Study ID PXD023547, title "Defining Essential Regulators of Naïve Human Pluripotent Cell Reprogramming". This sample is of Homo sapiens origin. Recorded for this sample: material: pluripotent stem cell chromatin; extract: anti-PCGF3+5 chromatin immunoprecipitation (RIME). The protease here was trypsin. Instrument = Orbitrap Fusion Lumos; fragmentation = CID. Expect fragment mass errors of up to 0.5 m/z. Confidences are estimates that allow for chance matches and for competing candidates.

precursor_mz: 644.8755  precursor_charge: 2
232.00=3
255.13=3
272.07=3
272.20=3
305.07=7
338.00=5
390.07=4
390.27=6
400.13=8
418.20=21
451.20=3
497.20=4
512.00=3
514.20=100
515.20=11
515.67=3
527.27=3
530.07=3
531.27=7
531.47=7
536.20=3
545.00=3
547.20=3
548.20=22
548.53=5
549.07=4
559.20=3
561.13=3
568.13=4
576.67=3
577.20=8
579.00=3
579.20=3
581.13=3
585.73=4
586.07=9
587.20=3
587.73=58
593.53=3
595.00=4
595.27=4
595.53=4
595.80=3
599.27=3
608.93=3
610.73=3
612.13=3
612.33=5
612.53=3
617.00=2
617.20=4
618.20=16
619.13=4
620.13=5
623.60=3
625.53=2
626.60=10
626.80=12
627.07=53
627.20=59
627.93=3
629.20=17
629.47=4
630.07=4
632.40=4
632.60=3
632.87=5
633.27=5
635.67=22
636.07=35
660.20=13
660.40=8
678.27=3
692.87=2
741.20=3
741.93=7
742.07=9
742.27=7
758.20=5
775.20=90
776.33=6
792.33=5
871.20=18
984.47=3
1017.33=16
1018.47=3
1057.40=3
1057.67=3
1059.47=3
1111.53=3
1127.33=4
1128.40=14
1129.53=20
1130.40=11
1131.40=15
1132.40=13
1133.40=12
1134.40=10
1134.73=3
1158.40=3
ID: (tmtpro)-LIEDK(glut)PR
Chance of being right: 0.90
Theoretical neutral mass: 1287.7359 Da; Matched intensity: 36%; Backbone bonds with an ion: 5 of 6; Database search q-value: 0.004; Species: Homo sapiens; Measured neutral mass: 1287.736 Da; Order not fixed by the main ion series: P6-R7
Peaks accounted for:
| m/z | ion |
|---|---|
| 272.07 | y2 |
| 390.07 | a1 |
| 418.20 | b1 |
| 514.20 | y3 |
| 515.20 | y3+i |
| 531.27 | b2 |
| 612.13 | y4-NH3 |
| 629.20 | y4 |
| 636.07 | precursor-H2O²⁺ |
| 660.20 | b3 |
| 758.20 | y5 |
| 775.20 | b4 |
| 776.33 | b4+i |
| 871.20 | y6 |
| 1017.33 | b5 |
| 1018.47 | b5+i |